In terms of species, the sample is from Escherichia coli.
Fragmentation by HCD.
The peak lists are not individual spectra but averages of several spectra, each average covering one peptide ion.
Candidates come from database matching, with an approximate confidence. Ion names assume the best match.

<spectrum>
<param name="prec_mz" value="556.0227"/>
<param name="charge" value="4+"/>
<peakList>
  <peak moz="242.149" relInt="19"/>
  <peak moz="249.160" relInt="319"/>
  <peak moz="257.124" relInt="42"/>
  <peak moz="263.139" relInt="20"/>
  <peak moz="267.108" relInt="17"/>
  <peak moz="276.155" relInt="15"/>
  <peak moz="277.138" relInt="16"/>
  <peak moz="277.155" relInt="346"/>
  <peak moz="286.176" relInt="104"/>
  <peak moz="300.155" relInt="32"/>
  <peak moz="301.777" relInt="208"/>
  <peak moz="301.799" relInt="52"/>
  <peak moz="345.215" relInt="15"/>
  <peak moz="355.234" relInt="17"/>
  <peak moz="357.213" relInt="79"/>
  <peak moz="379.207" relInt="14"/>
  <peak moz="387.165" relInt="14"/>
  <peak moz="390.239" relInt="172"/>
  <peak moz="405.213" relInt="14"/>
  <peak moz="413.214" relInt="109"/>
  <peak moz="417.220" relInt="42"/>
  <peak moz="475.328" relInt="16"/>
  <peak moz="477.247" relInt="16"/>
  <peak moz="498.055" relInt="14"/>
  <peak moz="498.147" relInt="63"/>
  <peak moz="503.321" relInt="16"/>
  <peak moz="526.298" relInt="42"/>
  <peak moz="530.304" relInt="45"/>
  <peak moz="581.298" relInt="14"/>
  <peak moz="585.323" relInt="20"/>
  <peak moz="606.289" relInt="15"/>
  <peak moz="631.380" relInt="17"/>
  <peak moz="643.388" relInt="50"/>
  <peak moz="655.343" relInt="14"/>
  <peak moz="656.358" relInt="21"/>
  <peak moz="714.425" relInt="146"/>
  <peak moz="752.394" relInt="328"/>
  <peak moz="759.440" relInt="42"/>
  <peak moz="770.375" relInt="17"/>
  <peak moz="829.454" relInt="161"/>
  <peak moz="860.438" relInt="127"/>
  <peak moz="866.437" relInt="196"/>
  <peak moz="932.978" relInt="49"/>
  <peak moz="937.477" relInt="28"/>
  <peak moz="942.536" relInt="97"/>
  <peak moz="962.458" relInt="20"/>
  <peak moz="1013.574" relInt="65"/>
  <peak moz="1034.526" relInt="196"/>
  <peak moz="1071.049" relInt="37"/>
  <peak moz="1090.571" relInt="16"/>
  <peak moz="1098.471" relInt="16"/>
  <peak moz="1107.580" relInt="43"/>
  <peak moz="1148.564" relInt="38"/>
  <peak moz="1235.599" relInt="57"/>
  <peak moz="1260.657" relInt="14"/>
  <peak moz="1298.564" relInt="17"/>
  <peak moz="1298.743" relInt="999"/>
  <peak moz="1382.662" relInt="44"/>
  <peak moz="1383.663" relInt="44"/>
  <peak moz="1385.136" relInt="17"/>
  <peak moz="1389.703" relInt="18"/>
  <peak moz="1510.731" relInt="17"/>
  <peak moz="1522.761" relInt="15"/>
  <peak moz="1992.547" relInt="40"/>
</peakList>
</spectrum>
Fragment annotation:
276.155  y2 +EK
413.214  y3 +H
526.298  y4 +I
655.343  y5 +E
752.394  y6 +P
866.437  y7 +N
937.477  y8 +A
1034.526  y9 +P
1148.564  y10 +N
277.155  b2 +YL
390.239  b3 +L
503.321  b4 +L
631.380  b5 +Q
759.440  b6 +Q
249.160  a2
475.328  a4
355.234  LLQ internal
477.247  PEIH internal
606.289  PEIHE internal
Rank 1: YLLLQQFS(+79.97)NPANPEIHEK (0.99)
PTMs: phosphorylation on S8; Chemical formula: C98H150N25O32P; Calculated monoisotopic mass: 2220.0616 Da; Source protein: Cysteine synthase A (cysK, P0ABK5); Species: Escherichia coli; Residues the ladder does not order: Y1-L2, F7-S8, E17-K18